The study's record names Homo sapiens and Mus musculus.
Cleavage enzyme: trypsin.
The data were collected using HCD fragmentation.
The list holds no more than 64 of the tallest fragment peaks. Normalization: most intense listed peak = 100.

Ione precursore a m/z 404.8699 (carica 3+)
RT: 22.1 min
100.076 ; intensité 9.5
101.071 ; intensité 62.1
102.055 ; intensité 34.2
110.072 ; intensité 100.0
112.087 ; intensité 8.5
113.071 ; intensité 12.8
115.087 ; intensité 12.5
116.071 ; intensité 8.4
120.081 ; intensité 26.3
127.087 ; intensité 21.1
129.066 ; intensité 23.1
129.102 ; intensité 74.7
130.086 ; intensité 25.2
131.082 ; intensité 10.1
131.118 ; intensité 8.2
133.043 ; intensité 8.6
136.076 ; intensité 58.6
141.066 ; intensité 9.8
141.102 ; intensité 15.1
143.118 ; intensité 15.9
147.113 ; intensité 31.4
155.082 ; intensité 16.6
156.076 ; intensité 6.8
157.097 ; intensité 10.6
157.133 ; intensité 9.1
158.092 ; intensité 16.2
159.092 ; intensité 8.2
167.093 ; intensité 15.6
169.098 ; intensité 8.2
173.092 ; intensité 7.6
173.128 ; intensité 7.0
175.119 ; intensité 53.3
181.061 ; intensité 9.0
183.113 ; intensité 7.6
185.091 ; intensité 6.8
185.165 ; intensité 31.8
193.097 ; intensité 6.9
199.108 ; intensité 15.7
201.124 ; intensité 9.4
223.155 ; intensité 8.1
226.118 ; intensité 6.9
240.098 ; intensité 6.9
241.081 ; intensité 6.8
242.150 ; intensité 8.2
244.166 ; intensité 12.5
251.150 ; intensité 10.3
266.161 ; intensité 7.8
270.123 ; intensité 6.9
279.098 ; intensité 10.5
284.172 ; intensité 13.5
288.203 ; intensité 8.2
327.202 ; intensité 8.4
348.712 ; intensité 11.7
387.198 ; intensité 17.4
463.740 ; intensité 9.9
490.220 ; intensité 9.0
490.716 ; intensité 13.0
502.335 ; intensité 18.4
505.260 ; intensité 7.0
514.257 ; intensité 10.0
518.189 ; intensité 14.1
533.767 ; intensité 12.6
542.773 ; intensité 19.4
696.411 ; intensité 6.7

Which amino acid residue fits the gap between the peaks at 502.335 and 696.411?
The match is histidine (H) with carbamidomethylation: gap 194.076, residue mass 194.080.

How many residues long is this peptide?
The peptide has 11 residues.

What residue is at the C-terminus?
R, arginine.

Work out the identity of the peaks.
immonium H 110.07, a2 101.07, y1 175.12, b2 129.07, y9^2 542.77, y4 502.34, a3 158.09, y9-H2O^2 533.77, y5^2 348.71, y8^2 514.26, y7^2 463.74, immonium R-NH3 112.09, y2 288.20, y8-H2O^2 505.26, y5 696.41

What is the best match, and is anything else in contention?
GAGTDDH[+57.0215]TLIR
How sure: 90%
Close rivals: -

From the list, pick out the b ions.
b2.